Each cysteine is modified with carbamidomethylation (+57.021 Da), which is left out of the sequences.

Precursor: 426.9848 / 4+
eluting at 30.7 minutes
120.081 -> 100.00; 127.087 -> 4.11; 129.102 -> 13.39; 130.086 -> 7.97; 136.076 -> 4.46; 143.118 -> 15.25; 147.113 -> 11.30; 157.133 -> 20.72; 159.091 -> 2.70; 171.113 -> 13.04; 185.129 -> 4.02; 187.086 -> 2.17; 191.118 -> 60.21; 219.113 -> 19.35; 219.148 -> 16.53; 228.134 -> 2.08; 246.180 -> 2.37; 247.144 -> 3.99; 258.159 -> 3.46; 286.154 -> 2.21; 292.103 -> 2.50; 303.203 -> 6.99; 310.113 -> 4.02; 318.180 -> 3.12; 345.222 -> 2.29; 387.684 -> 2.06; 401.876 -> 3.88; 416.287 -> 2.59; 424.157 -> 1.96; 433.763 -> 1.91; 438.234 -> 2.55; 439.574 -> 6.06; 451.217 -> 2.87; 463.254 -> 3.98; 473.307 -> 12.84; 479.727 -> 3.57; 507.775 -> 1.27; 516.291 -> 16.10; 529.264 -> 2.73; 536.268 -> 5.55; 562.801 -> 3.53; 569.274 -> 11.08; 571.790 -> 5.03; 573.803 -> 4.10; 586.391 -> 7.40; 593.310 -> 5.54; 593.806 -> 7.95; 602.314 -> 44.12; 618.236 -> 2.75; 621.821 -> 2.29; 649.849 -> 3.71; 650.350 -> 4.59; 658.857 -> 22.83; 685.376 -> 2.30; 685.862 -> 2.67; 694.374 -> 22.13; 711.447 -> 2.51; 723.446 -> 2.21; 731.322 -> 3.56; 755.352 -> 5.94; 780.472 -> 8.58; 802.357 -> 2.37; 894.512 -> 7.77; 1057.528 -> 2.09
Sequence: AFVAIGDHNGHIGLGVK (near certain, 99%)
Chemical formula: C77H121N23O21
Monoisotopic mass: 1703.9107 Da
Precursor error: -0.4 ppm
Matched intensity: 85%
Backbone bonds with an ion: 15 of 16
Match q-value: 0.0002
Precursor neutral mass: 1703.910 Da
Residues whose order the peaks leave open: A1-F2
Peaks accounted for: 147.113 (y1); 246.180 (y2); 303.203 (y3); 416.287 (y4); 473.307 (y5); 586.391 (y6); 723.446 (y7); 780.472 (y8); 894.512 (y9); 516.291 (y10^2+); 573.803 (y11^2+); 602.314 (y12^2+); 401.876 (y12^3+); 658.857 (y13^2+); 439.574 (y13^3+); 694.374 (y14^2+); 463.254 (y14^3+); 219.113 (b2); 318.180 (b3); 129.102 (y1-18); 130.086 (y1-17); 507.775 (y10-17^2+); 593.310 (y12-18^2+); 593.806 (y12-17^2+); 649.849 (y13-18^2+); 685.376 (y14-18^2+); 685.862 (y14-17^2+); 191.118 (a2); 143.118 (internal-VA-28); 157.133 (internal-AI-28); 171.113 (internal-VA); 185.129 (internal-AI); 219.148 (internal-FV-28); 228.134 (internal-GLG); 247.144 (internal-FV); 310.113 (internal-GDH); 424.157 (internal-GDHN); 120.081 (Imm-F); 650.350 (y13-18^2+ isotope)

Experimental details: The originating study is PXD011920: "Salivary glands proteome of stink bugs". Sample conditions: material: salivary glands (mature females); extract: soluble protein, trypsin digest. Proteolysis: trypsin. Run on Q Exactive Plus.